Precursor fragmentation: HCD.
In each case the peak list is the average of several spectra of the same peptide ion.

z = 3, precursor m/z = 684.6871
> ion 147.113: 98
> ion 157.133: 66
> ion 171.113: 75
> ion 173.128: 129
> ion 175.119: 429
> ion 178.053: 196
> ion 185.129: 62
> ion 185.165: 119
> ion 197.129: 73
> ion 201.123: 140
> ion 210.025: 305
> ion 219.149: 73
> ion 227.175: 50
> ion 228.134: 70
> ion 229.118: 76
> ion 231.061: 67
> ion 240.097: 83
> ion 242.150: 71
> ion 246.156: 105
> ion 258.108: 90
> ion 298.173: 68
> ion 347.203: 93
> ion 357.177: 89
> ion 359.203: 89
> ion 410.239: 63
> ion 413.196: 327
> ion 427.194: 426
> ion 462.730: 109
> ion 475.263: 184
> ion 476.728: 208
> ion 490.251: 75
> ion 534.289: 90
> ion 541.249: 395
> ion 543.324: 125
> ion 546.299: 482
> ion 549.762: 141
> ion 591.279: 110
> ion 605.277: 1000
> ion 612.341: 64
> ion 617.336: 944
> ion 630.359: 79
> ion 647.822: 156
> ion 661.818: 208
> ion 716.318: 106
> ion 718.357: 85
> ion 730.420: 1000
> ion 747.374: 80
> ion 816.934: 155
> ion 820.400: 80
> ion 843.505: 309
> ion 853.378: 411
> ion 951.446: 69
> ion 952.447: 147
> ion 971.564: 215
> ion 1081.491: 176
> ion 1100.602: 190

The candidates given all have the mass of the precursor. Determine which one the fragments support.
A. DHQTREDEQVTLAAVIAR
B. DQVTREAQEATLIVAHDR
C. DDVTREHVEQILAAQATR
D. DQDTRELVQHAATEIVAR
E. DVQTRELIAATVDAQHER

Choose C, DDVTREHVEQILAAQATR. Count of matched b and y ions: 2 for A, 2 for B, 20 for C, 2 for D and 1 for E.

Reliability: 0.99
Marked peaks: [(157.13, "internal LA-CO"), (173.13, "internal VT-CO"), (175.12, "y1"), (185.13, "internal LA"), (201.12, "internal VT"), (227.18, "internal IL"), (229.12, "internal VE"), (231.06, "b2"), (240.10, "internal EQ-H2O"), (242.15, "internal QI"), (258.11, "internal EQ"), (347.20, "y3"), (357.18, "internal VEQ"), (427.19, "b7^2"), (475.26, "y4"), (476.73, "b8^2"), (541.25, "b9^2"), (546.30, "y5"), (605.28, "b10^2"), (617.34, "y6"), (661.82, "b11^2"), (716.32, "b6"), (718.36, "b12^2"), (730.42, "y7"), (843.51, "y8"), (853.38, "b7"), (952.45, "b8"), (971.56, "y9"), (1081.49, "b9"), (1100.60, "y10")]